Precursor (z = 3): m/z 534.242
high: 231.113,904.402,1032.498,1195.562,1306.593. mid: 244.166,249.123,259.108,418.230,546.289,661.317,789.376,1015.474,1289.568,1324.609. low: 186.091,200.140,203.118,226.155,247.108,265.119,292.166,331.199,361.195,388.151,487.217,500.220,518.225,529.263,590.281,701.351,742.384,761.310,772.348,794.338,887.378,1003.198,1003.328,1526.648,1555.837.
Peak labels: 244.166 = y(2)+ +PK, 331.199 = y(3)+ +S, 418.230 = y(4)+ +S, 546.289 = y(5)+ +Q, 661.317 = y(6)+ +D, 789.376 = y(7)+ +Q, 904.402 = y(8)+ +D, 1032.498 = y(9)+ +K, 1195.562 = y(10)+ +Y, 1324.609 = y(11)+ +E, 226.155 = y(2)-H2O+, 529.263 = y(5)-NH3+, 772.348 = y(7)-NH3+, 887.378 = y(8)-NH3+, 1015.474 = y(9)-NH3+, 1306.593 = y(11)-H2O+, 259.108 = b(2)-H2O+, 388.151 = b(3)-H2O+, 794.338 = b(6)-H2O+, 249.123 = a(2)+, 292.166 = internal-YK, 487.217 = internal-KDQD
Best match: EFEYKDQDQSSPK
Chance of being right: 0.99
Modified residues: none; Elemental formula: C69H101N17O27; Calculated monoisotopic mass: 1599.7053 Da; Bond coverage: 10 of 12; Protein: 3-isopropylmalate dehydratase (LEU1, P07264); Protein's organism: Saccharomyces cerevisiae; Observed mass: 1599.704 Da

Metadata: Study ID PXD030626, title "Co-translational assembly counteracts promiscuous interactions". Sampled organism(s): Saccharomyces cerevisiae. Recorded for this sample: material: affinity pull-down eluate. Digestion was done with trypsin. Recorded on Orbitrap Fusion Lumos. Charge deconvolution was applied to those fragments whose charge was readable.